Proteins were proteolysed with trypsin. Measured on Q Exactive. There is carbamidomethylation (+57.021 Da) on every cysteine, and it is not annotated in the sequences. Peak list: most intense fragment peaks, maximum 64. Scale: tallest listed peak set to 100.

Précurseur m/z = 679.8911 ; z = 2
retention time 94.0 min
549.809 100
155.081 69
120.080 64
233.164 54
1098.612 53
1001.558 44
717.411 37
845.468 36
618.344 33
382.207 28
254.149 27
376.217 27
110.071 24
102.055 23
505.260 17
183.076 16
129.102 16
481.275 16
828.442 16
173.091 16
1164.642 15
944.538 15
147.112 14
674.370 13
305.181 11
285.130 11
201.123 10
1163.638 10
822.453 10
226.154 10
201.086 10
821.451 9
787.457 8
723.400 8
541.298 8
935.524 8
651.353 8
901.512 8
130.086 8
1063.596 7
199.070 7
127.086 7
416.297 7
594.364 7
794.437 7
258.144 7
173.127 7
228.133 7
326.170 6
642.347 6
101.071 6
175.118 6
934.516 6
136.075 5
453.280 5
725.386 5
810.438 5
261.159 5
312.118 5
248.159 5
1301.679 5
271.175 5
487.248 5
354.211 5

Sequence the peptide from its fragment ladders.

A neutral mass of 1357.768 Da follows from the precursor at m/z 679.8911 with charge 2+.

y ions read from the C-terminal end; the starting point is water plus a proton (19.018):
y1 147.112: +128.094 = K
y2 248.159: +101.047 = T
y3 305.181: +57.022 = G
y4 376.217: +71.036 = A
y5 505.260: +129.043 = E
y6 618.344: +113.084 = L/I
y7 717.411: +99.067 = V
y8 845.468: +128.057 = Q
y9 944.538: +99.070 = V
y10 1001.558: +57.020 = G
y11 1098.612: +97.054 = P
MH+ minus the last y ion: 260.16 = a gap that could be F + L/I

The steps fix {260.16}PGVQVLEAGTK, where a mass stands for residues that they leave open. Any L could be I.

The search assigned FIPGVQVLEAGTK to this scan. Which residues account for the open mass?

260.16: FI, 260.152 by calculation
The whole peptide comes to 1357.761 Da, against 1357.768 measured.

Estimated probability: 0.90
Interpreted peaks: 549.809 -> y11²⁺ | 155.081 -> internal-PG | 120.080 -> F immonium | 233.164 -> a2 | 1098.612 -> y11 | 1001.558 -> y10 | 717.411 -> y7 | 845.468 -> y8 | 618.344 -> y6 | 382.207 -> internal-PGVQ | 254.149 -> internal-PGV | 376.217 -> y4 | 102.055 -> E immonium | 505.260 -> y5 | 183.076 -> internal-EA-H2O | 129.102 -> y1-H2O | 481.275 -> internal-PGVQV | 828.442 -> y8-NH3 | 173.091 -> internal-EA-CO | 944.538 -> y9 | 147.112 -> y1 | 305.181 -> y3 | 201.086 -> internal-EA | 541.298 -> y11-NH3²⁺ | 130.086 -> y1-NH3 | 127.086 -> internal-PG-CO | 228.133 -> internal-VQ | 101.071 -> Q immonium | 261.159 -> b2 | 248.159 -> y2 | 487.248 -> y5-H2O